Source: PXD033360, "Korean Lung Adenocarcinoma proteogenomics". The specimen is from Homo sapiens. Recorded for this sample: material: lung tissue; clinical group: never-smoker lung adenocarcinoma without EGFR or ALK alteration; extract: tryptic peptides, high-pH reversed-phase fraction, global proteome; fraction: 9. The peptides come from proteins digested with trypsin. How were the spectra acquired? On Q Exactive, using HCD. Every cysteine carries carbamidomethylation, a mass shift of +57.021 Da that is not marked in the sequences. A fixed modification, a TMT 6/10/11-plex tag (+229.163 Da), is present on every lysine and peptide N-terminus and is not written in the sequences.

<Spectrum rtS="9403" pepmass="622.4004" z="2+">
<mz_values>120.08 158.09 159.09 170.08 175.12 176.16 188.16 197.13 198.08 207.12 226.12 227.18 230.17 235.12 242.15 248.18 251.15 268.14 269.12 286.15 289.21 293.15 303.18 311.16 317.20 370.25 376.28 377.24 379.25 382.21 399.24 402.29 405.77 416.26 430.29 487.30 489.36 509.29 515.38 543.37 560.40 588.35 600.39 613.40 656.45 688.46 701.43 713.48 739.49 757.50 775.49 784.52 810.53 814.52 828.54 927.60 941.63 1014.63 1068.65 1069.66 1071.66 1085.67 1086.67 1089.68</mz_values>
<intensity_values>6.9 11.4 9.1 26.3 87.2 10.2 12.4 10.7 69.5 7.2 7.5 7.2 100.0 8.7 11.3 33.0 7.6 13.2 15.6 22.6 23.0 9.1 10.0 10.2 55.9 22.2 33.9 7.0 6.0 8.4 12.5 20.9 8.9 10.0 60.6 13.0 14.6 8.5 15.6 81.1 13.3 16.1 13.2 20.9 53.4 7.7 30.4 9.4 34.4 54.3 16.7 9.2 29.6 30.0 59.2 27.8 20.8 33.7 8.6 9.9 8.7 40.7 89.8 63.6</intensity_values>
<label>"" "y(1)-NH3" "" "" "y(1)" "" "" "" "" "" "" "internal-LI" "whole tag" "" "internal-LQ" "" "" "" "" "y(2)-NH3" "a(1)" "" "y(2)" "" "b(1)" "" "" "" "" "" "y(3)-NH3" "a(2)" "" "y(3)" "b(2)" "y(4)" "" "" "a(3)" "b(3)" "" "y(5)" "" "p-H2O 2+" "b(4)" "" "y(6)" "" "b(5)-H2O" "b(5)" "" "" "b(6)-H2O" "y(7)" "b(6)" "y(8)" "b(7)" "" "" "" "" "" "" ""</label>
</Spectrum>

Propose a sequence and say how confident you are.
SLILTALQR - 99%